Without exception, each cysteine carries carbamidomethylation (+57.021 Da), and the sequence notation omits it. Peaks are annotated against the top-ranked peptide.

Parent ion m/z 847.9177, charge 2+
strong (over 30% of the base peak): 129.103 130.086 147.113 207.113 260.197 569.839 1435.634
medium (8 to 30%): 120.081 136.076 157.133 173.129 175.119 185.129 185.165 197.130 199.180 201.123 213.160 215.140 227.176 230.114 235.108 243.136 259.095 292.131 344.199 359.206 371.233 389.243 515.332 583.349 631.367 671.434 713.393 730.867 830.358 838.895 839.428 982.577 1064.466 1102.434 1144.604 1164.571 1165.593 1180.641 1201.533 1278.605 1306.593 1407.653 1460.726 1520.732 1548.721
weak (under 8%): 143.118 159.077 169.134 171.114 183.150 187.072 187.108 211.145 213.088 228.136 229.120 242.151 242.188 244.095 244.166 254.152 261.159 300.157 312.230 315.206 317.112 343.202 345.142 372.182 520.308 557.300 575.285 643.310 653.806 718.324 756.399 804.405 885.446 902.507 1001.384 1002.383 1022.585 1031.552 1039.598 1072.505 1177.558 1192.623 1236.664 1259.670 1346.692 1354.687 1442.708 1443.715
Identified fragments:
147.113  y1 +K
260.197  y2 +I
389.243  y3 +E
631.367  y5 +LE
902.507  y7 +RD
1031.552  y8 +E
1144.604  y9 +L
1259.670  y10 +D
1346.692  y11 +S
1460.726  y13 +GG
730.867  y13(2+)
804.405  y14(2+) +F
235.108  b2 +SF
292.131  b3 +G
1064.466  b10
1177.558  b11 +L
1306.593  b12 +E
653.806  b12(2+)
1435.634  b13 +E
718.324  b13(2+)
1548.721  b14 +I
129.103  y1-H2O
130.086  y1-NH3
242.188  y2-H2O
371.233  y3-H2O
1442.708  y13-H2O
1443.715  y13-NH3
207.113  a2
1278.605  a12
1520.732  a14
201.123  int. DL-CO
215.140  int. LE-CO
229.120  int. DL
243.136  int. LE
259.095  int. EE
317.112  int. GGSD
120.081  F immonium
Candidate: SFGGSDLERDLEEIK (confidence 99%)
Modifications: none
Bonds covered: 13 of 14
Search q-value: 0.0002
Protein match: Mitochondrial import receptor subunit tomm-70 (tomm-70, Q02335)
Location: 34-48
Neutral mass: 1693.821 Da
Order taken from the database: R9-D10
Probable second peptide in the scan: RTGAIVDVPVGDGLLGR (2+, m/z 847.98): y1 175.119, y5 515.332, b7 713.393, y10 982.577, b12 1180.641

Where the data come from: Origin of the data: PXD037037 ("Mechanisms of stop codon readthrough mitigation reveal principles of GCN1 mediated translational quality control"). Species in the dataset: Caenorhabditis elegans and Homo sapiens. The digesting enzyme was trypsin. How were the spectra acquired? On Q Exactive HF, using HCD.